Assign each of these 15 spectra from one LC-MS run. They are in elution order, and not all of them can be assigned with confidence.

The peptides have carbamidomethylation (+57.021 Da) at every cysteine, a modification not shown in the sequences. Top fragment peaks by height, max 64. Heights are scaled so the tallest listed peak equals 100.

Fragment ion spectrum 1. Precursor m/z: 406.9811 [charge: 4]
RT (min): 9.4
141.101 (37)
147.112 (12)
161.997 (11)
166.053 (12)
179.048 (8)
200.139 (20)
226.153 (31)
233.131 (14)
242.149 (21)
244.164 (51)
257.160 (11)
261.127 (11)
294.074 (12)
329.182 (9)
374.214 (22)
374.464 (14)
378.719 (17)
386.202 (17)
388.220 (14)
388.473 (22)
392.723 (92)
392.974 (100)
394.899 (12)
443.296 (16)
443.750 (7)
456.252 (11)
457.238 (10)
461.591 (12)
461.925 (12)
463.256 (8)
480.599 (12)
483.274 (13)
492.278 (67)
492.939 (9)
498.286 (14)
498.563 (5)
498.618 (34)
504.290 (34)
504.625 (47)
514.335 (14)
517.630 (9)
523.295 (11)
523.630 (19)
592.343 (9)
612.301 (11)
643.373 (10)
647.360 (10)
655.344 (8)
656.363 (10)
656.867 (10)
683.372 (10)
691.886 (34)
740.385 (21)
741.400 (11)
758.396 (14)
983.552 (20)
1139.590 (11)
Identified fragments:
147.112,y(1)
226.153,y(2)-H2O
244.164,y(2)
329.182,internal-EAK
394.899,y(11)³⁺
443.296,y(4)
443.750,y(8)²⁺
461.591,y(13)³⁺
461.925,y(13)³⁺+i
483.274,y(9)-H2O²⁺
492.278,y(9)²⁺
514.335,y(5)
612.301,internal-PKDEAA
643.373,y(6)
647.360,y(12)-H2O²⁺
656.363,y(12)²⁺
656.867,y(12)²⁺+i
683.372,y(13)-NH3²⁺
691.886,y(13)²⁺
740.385,y(7)-H2O
758.396,y(7)
983.552,y(9)
Interpretation: K[GG]AEAKPKDEAAKPK (tentative); or KAEAK[GG]PKDEAAKPK (tentative)
Source protein: Titin (Ttn, A2ASS6)

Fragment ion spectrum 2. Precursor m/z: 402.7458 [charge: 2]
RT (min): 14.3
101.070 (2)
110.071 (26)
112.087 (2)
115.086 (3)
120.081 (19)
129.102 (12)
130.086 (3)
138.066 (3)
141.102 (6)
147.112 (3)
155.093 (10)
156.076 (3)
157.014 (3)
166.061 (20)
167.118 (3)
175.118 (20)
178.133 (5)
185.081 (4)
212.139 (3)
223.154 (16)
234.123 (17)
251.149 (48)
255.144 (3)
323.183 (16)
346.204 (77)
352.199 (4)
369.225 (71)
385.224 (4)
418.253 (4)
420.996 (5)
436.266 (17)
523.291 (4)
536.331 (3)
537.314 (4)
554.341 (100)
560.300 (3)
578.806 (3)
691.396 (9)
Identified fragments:
110.071,imm(H)
112.087,imm(R-NH3)
129.102,y(1)-H2O
130.086,y(1)-NH3
147.112,y(1)
223.154,a(2)
251.149,b(2)
346.204,y(6)²⁺
537.314,y(5)-NH3
554.341,y(5)
691.396,y(6)
Interpretation: IHPRGPK (tentative)

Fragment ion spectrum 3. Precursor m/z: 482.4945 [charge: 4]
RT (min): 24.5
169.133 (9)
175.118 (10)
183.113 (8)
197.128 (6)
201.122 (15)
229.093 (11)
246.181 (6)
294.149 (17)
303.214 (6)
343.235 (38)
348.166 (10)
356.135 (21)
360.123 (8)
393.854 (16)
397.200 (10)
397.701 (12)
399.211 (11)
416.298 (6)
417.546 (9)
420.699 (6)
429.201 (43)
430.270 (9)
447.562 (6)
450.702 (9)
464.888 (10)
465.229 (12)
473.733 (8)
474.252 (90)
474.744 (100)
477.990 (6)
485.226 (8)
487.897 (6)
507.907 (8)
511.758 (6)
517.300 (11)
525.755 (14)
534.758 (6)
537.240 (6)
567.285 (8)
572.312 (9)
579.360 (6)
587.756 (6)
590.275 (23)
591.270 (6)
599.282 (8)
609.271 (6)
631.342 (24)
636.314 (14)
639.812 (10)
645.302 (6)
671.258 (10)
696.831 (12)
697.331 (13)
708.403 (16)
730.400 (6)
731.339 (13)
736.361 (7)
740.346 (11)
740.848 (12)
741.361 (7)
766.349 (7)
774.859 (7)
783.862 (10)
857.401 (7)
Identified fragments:
201.122,a(2)
246.181,y(2)
343.235,y(3)
348.166,b(3)-H2O
430.270,y(4)
477.990,parent-H2O⁴⁺
485.226,b(4)-H2O
517.300,y(5)
525.755,b(8)-H2O²⁺
534.758,b(8)²⁺
590.275,b(9)-H2O²⁺
599.282,b(9)²⁺
631.342,b(5)
639.812,b(10)-H2O²⁺
696.831,b(11)-H2O²⁺
697.331,b(11)-NH3²⁺
730.400,y(7)
740.346,b(12)-H2O²⁺
740.848,b(12)-NH3²⁺
783.862,b(13)-H2O²⁺
Interpretation: EVHHKNWHEVNSSPVK (fairly confident)
Theoretical neutral mass: 1925.9496 Da | Error: -0.4 ppm | Source protein: Myomesin 2 (Myom2, Q14BI5)

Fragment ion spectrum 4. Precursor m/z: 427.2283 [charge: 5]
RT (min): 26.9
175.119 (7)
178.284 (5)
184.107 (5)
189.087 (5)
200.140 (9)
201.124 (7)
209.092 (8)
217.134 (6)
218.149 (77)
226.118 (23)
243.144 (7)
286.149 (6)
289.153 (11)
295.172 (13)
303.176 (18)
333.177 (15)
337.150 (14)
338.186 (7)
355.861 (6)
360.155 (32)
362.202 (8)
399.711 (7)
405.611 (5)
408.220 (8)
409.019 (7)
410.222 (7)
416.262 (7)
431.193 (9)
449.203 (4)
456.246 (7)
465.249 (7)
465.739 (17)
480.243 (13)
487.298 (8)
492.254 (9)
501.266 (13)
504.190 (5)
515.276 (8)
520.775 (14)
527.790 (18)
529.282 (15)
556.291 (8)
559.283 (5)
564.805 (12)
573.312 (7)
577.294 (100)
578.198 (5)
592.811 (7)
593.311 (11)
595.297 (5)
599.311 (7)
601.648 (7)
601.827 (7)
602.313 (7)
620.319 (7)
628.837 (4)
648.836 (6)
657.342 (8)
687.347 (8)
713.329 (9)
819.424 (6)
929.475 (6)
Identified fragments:
200.140,y(2)-H2O
201.124,y(2)-NH3
218.149,y(2)
243.144,internal-NK
286.149,internal-ER
289.153,y(5)²⁺
333.177,y(3)
360.155,internal-PFD
410.222,y(7)²⁺
431.193,internal-PFDA
465.249,y(8)-H2O²⁺
465.739,y(8)-NH3²⁺
480.243,y(4)
559.283,y(5)-H2O
577.294,y(5)
593.311,b(9)²⁺
601.648,y(15)³⁺
648.836,b(10)-NH3²⁺
657.342,b(10)²⁺
819.424,y(7)
929.475,y(8)-H2O
Interpretation: K[GG]SEKERIEAQNKPFDAK (leaning); or KSEK[GG]ERIEAQNKPFDAK (doubtful); or KSEKERIEAQNK[GG]PFDAK (doubtful)

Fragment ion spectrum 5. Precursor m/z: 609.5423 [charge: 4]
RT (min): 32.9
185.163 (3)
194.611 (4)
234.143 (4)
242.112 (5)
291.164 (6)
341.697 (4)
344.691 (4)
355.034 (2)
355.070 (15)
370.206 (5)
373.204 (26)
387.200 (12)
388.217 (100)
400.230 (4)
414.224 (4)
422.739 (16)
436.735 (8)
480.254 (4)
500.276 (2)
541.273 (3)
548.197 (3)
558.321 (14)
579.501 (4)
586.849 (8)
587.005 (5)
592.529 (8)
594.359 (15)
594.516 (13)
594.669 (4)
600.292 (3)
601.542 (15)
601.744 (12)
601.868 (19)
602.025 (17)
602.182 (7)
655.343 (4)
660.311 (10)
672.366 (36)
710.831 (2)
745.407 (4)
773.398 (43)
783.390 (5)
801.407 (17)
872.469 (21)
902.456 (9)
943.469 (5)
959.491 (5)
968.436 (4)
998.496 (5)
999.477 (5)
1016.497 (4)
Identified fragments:
194.611,y(4)²⁺
234.143,y(2)
242.112,internal-PGS
291.164,y(3)
370.206,y(4)-H2O
387.200,b(5)²⁺
388.217,y(4)
436.735,b(6)²⁺
480.254,b(7)²⁺
500.276,b(3)
558.321,y(6)
655.343,y(7)-NH3
660.311,b(4)
672.366,y(7)
773.398,b(5)
783.390,y(8)-H2O
801.407,y(8)
872.469,b(6)
902.456,y(9)
959.491,b(7)
968.436,y(19)²⁺
998.496,y(10)-H2O
999.477,y(10)-NH3
1016.497,y(10)
Interpretation: KK[GG]ECLVSSSGNDNTENGLPGSK (fairly confident); or K[GG]KECLVSSSGNDNTENGLPGSK (doubtful)
Theoretical neutral mass: 2434.1394 Da | Error: +0.3 ppm | Source protein: Sodium channel regulatory subunit beta-4 (Scn4b, Q7M729)

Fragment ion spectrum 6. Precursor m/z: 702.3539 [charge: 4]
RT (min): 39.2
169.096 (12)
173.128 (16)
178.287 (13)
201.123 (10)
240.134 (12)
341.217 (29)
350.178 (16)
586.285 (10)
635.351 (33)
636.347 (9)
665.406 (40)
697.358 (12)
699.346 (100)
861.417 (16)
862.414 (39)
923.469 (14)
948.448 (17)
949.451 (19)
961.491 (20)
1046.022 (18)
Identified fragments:
173.128,a(2)
201.123,b(2)
341.217,y(3)
350.178,y(6)²⁺
635.351,y(6)-CH4SO
699.346,y(6)
862.414,y(7)
923.469,b(17)²⁺
961.491,y(8)
1046.022,b(19)-NH3²⁺
Interpretation: VTAK[GG]TEGGTTVTVKDDQVYPM[Oxidation]NPPK (doubtful); or VTAKTEGGTTVTVK[GG]DDQVYPM[Oxidation]NPPK (doubtful)

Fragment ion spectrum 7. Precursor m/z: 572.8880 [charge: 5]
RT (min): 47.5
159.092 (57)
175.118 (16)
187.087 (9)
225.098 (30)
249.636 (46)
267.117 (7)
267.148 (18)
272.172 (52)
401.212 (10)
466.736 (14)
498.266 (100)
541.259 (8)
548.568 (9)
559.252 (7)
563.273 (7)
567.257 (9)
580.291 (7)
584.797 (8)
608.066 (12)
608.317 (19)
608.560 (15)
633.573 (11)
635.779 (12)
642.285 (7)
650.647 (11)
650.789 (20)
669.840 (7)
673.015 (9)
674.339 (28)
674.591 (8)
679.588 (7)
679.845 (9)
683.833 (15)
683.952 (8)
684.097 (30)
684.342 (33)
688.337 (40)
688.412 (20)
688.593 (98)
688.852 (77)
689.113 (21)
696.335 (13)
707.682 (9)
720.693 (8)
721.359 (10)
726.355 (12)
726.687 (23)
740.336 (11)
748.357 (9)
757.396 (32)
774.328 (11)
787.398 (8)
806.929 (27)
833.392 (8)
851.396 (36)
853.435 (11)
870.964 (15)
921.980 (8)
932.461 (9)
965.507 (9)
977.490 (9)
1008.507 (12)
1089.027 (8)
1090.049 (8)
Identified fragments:
159.092,imm(W)
175.118,y(1)
225.098,b(2)
249.636,y(4)²⁺
272.172,y(2)
401.212,y(3)
498.266,y(4)
650.647,b(15)³⁺
684.342,y(5)
696.335,y(12)-NH3²⁺
707.682,y(17)³⁺
726.355,b(18)³⁺
726.687,b(18)³⁺+i
740.336,b(6)
851.396,b(7)-NH3
932.461,y(15)²⁺
1089.027,b(18)²⁺
Interpretation: SHTVWEKENVK[GG]LHCSVAGWPEPR (tentative); or SHTVWEK[GG]ENVKLHCSVAGWPEPR (tentative)
Source protein: Myomesin-1 (Myom1, Q62234)

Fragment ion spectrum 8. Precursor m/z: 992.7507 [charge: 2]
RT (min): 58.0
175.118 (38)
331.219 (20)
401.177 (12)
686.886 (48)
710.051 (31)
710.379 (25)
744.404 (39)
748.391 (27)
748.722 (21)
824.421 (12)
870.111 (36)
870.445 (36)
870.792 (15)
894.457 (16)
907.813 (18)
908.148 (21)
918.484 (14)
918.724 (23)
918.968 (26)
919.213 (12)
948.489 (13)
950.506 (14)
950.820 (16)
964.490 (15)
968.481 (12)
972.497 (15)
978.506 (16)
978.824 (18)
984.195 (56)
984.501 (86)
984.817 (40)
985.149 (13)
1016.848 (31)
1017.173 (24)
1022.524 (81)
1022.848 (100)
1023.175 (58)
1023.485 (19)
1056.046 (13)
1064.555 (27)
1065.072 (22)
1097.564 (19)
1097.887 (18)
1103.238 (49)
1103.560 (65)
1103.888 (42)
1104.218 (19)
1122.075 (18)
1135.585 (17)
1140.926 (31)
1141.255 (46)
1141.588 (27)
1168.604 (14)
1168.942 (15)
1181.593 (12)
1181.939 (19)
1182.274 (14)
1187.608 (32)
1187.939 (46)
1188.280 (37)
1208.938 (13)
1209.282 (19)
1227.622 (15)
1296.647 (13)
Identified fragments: -
Interpretation: no confident match

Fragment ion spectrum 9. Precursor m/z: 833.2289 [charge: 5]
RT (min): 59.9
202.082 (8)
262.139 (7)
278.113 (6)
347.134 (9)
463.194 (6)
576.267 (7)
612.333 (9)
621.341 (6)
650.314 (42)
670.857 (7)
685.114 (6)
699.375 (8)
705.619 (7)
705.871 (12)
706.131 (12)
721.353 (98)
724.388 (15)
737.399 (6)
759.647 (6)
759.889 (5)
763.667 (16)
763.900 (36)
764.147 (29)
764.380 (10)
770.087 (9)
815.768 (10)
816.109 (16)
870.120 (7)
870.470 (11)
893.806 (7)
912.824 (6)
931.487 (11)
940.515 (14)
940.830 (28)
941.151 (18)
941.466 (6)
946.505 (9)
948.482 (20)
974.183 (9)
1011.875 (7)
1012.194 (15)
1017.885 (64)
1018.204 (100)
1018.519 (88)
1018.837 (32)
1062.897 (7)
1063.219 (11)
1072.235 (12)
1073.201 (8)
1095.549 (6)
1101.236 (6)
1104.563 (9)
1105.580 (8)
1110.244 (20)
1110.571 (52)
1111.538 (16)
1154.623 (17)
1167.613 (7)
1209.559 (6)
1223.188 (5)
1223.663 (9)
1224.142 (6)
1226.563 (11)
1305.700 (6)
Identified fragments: -
Interpretation: not identified

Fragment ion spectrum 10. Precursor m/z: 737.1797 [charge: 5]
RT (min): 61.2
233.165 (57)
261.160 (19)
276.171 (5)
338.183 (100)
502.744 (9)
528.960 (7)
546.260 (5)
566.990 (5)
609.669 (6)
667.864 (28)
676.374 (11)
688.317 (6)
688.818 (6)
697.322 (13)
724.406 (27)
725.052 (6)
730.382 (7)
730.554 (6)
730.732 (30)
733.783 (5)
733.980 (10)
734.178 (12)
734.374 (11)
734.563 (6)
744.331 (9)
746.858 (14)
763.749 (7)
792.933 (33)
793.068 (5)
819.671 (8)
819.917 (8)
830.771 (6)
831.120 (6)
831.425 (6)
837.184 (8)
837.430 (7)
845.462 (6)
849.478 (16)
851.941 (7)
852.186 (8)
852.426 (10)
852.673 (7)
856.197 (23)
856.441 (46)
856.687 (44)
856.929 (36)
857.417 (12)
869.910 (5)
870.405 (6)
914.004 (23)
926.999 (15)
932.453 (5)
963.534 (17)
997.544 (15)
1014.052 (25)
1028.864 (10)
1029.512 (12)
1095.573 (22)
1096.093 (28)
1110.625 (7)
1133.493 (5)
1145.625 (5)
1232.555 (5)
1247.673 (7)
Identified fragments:
233.165,a(2)
261.160,b(2)
276.171,internal-FK
338.183,y(2)
502.744,b(8)²⁺
528.960,y(14)³⁺
546.260,b(9)²⁺
609.669,y(16)³⁺
667.864,y(12)²⁺
676.374,y(18)³⁺
688.317,b(12)-H2O²⁺
688.818,b(12)-NH3²⁺
697.322,b(12)²⁺
724.406,y(13)²⁺
730.732,y(19)³⁺
733.783,parent-NH3⁵⁺
733.980,parent-NH3⁵⁺+i
734.178,parent-NH3⁵⁺+2i
734.374,parent-NH3⁵⁺+3i
746.858,b(13)²⁺
763.749,y(20)³⁺
792.933,y(14)²⁺
830.771,y(22)³⁺
849.478,y(15)²⁺
869.910,b(15)-H2O²⁺
870.405,b(15)-NH3²⁺
914.004,y(16)²⁺
963.534,y(17)²⁺
1014.052,y(18)²⁺
Interpretation: FIFKESHDSTSNVYTVELHIGKVVLGDRGDYR (fairly confident)
Theoretical neutral mass: 3680.8587 Da | Error: +0.9 ppm | Source protein: Myosin-binding protein C, fast-type (Mybpc2, Q5XKE0)

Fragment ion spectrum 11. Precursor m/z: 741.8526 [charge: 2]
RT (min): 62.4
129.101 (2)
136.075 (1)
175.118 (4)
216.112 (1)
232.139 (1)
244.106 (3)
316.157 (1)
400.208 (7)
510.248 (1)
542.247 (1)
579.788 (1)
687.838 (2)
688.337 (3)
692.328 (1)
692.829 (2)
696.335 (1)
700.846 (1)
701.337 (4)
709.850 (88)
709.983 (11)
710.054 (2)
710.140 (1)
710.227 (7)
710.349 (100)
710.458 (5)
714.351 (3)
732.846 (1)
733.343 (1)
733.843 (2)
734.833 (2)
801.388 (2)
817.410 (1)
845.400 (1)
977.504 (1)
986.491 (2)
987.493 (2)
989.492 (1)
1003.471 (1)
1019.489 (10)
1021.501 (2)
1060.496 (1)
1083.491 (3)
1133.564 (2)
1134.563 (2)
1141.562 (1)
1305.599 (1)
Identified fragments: -
Interpretation: unassigned

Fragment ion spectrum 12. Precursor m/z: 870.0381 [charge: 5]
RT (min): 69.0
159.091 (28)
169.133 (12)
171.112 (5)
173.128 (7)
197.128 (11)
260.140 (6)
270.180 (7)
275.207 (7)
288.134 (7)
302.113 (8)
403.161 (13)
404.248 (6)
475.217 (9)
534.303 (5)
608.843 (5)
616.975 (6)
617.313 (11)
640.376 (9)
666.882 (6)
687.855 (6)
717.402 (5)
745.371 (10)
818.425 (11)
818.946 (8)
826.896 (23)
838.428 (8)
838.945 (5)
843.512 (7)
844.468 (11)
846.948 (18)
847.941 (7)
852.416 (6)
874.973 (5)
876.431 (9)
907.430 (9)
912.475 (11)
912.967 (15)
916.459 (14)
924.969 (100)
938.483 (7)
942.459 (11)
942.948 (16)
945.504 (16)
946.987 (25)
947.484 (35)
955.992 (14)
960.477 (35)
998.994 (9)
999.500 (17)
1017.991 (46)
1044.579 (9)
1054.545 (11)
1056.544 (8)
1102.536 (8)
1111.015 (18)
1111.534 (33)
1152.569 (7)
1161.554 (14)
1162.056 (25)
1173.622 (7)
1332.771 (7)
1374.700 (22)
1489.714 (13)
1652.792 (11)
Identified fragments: -
Interpretation: none found

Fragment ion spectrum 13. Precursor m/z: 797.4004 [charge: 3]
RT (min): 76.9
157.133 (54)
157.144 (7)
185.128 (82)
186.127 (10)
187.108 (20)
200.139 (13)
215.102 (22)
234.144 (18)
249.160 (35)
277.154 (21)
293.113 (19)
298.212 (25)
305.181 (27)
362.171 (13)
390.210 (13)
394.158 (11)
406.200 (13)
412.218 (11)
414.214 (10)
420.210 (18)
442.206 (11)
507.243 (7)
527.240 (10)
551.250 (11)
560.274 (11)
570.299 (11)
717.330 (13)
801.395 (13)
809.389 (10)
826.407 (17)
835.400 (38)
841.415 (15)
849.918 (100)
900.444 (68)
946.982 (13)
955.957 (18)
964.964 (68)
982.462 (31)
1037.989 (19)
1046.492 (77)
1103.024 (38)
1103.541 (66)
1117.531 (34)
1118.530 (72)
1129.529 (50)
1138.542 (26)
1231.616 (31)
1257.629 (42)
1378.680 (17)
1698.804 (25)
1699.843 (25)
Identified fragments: -
Interpretation: unidentified

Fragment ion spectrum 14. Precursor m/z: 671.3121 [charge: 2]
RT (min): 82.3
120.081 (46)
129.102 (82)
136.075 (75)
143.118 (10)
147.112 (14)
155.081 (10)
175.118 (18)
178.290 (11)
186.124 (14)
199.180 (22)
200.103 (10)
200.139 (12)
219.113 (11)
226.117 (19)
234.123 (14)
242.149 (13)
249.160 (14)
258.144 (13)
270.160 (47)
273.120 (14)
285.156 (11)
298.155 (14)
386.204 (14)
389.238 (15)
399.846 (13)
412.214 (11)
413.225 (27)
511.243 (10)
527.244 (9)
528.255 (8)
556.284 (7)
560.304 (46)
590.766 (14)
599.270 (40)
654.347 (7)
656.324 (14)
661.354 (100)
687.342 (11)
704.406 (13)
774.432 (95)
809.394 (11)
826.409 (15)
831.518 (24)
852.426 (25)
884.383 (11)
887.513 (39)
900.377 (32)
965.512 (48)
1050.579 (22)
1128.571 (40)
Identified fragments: -
Interpretation: not identified

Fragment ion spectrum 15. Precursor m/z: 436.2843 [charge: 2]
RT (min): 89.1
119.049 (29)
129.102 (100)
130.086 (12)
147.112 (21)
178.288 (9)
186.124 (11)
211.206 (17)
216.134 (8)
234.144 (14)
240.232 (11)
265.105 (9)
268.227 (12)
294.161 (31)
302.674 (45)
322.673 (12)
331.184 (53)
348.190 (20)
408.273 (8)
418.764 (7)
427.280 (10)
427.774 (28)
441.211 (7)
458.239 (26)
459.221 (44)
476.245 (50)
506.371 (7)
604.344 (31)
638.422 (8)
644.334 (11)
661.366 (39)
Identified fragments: -
Interpretation: unassigned

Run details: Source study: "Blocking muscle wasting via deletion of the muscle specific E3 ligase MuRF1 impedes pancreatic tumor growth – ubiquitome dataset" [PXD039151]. Organism: Mus musculus. The study asks whether the muscle-specific E3 ubiquitin ligase MuRF1 is required for muscle wasting caused by pancreatic cancer. Wild-type and MuRF1 knockout mice received orthotopic KPC pancreatic tumor cells or saline (sham), and tibialis anterior muscles were collected over tumor progression. This dataset covers the ubiquitinome, measured on pooled muscle samples per group. Proteins were proteolysed with trypsin. For these measurements the instrument was Orbitrap Fusion Lumos and fragmentation was done by HCD.